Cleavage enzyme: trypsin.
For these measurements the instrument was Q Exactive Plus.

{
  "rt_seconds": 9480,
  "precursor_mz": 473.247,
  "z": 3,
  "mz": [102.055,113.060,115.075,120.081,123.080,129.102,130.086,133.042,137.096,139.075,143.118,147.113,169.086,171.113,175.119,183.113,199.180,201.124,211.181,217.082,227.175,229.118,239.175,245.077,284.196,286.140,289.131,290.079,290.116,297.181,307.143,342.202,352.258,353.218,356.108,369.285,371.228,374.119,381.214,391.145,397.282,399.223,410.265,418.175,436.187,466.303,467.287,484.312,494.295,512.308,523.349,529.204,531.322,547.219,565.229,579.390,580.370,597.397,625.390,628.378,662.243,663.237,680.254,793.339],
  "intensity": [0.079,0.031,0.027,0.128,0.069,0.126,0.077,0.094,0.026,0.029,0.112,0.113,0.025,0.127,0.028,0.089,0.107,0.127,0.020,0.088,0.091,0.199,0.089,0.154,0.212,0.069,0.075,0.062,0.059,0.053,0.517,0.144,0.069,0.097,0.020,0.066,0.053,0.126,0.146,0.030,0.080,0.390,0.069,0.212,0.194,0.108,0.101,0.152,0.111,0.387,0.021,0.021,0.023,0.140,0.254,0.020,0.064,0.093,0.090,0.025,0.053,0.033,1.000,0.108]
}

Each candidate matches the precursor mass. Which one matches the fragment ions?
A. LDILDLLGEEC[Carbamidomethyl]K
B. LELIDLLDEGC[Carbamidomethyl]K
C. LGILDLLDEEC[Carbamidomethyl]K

Answer: C
Matching b and y ions: 6 for A, 2 for B and 11 for C.

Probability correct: 99%
Explained peaks:
- y5, 680.254
- y2, 307.143
- int GILD, 399.223
- b5, 512.308
- y4, 565.229
- y3-18, 418.175
- b3, 284.196
- int LD, 229.118
- y3, 436.187
- int DE, 245.077
- a5, 484.312
- int ILD, 342.202
- y4-18, 547.219
- int LD-28, 201.124
- b2, 171.113
- y1-18, 129.102
- int DEE, 374.119
- y1, 147.113
- a2, 143.118
- b5-18, 494.295
- y6, 793.339
- int IL-28, 199.180
- immonium C(cam), 133.042
- a6, 597.397
- int IL, 227.175
- b6, 625.390
- int DE-28, 217.082
- b4, 397.282
- immonium E, 102.055
- y1-17, 130.086
- y2-18, 289.131
- a4, 369.285
- int EC[Carbamidomethyl], 290.079
- y2-17, 290.116
- y5-18, 662.243
- int DEE-18, 356.108